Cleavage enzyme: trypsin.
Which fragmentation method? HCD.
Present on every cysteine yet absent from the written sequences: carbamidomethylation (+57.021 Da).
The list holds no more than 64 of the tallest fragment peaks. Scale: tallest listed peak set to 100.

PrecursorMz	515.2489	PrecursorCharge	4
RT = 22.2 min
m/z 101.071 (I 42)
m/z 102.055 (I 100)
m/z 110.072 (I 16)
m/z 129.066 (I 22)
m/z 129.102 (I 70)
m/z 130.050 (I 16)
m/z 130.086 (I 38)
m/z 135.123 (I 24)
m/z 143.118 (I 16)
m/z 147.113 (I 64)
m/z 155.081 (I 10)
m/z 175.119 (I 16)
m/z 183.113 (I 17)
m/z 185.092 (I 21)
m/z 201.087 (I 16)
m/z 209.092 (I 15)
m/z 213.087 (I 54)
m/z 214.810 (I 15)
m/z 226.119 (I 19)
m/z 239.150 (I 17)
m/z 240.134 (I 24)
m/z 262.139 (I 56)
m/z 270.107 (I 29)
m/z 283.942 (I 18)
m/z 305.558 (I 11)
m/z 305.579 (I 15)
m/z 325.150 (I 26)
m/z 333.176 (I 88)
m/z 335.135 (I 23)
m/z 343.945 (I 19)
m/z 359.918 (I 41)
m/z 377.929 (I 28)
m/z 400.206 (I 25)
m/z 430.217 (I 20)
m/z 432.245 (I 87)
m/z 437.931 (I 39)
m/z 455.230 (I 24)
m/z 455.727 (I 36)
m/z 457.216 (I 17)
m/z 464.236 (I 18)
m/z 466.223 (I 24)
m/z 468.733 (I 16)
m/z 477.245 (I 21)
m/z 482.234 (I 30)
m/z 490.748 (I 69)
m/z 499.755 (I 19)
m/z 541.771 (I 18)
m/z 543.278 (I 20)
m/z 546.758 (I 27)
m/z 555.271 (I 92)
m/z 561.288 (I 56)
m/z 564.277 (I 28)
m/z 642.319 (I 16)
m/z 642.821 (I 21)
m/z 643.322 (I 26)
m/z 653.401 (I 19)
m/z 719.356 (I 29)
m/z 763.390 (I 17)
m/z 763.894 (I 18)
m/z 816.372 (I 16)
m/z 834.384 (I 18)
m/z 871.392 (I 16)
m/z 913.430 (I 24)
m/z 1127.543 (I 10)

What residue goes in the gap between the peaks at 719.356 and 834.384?
Between the peaks lies a gap of 115.028, matching aspartate (D), for which the residue mass is 115.027.

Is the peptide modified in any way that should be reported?
Modifications to report: none.

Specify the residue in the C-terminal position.
That is lysine (K).

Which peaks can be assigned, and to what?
[(147.11, "y1 +K"), (262.14, "y2 +D"), (333.18, "y3 +A"), (432.25, "y4 +V"), (561.29, "y5 +E"), (719.36, "y7 +GT"), (834.38, "y8 +D"), (466.22, "y9^2+ +P"), (400.21, "b6^2+"), (464.24, "b7^2+ +Q"), (499.76, "b8^2+ +A"), (1127.54, "b9 +E"), (564.28, "b9^2+"), (129.10, "y1-18"), (130.09, "y1-17"), (543.28, "y5-18"), (816.37, "y8-18"), (913.43, "y9-18"), (457.22, "y9-18^2+"), (239.15, "b2-18"), (240.13, "b2-17"), (455.23, "b7-18^2+"), (455.73, "b7-17^2+"), (490.75, "b8-18^2+"), (555.27, "b9-18^2+"), (101.07, "a1"), (185.09, "int(PD-28)"), (201.09, "int(AE)"), (213.09, "int(PD)"), (270.11, "int(PDG)"), (102.06, "E immonium")]

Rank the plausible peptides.
QKQREEQAEPDGTEVADK 99%

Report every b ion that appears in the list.
b6, b7, b8 and b9.

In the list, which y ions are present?
y1, y2, y3, y4, y5, y7, y8 and y9.